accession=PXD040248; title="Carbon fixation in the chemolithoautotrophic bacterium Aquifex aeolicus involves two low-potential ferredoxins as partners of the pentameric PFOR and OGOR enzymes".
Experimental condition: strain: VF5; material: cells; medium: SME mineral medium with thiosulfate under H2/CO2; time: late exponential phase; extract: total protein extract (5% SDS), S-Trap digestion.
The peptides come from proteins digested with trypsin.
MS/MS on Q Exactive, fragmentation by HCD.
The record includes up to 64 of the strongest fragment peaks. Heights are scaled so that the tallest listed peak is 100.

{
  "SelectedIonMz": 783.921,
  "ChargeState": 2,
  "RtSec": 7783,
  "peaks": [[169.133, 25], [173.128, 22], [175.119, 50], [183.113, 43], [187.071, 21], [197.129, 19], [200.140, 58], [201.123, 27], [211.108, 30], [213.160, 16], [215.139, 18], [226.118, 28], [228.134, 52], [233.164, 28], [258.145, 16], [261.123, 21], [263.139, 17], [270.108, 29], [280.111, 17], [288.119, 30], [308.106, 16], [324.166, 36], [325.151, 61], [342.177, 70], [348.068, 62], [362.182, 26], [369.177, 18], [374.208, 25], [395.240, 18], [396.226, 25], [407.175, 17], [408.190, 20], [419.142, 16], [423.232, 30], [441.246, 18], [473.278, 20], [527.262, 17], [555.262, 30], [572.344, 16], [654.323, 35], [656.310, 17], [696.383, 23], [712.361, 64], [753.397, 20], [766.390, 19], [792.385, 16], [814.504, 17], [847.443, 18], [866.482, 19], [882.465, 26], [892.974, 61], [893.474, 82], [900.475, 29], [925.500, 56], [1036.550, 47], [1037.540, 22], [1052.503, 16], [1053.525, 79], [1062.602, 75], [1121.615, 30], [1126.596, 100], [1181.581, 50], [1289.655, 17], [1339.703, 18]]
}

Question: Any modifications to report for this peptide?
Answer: Yes. Reportable: oxidation on M11.

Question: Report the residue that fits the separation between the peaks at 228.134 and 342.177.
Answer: The interval measures 114.043 and matches asparagine (N), residue mass 114.043.

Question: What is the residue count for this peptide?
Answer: 13 residues long.

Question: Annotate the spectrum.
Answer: y_3 = 408.190 | y_4 = 555.262 | y_5 = 654.323 | y_6 = 753.397 | y_7 = 866.482 | y_9 = 1126.596 | y_11 = 1339.703 | b_2 = 228.134 | b_3 = 342.177 | b_4 = 441.246 | y_9-64 = 1062.602 | b_2-17 = 211.108 | b_3-18 = 324.166 | b_3-17 = 325.151 | b_4-18 = 423.232 | b_11-17 = 1289.655 | a_2 = 200.140 | int(PYI) = 374.208 | int(VPYI) = 473.278 | int(PYIVV) = 572.344

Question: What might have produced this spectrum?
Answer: QVNVPYIVVFM[+15.9949]NK, 0.99
Probably co-isolated: GETVQGNWFFQVR/2 at m/z 784.39, with y_1 = 175.119 | b_2 = 187.071 | b_3 = 288.119 | y_5 = 696.383 | y_6 = 882.465 | y_8 = 1053.525 | y_9 = 1181.581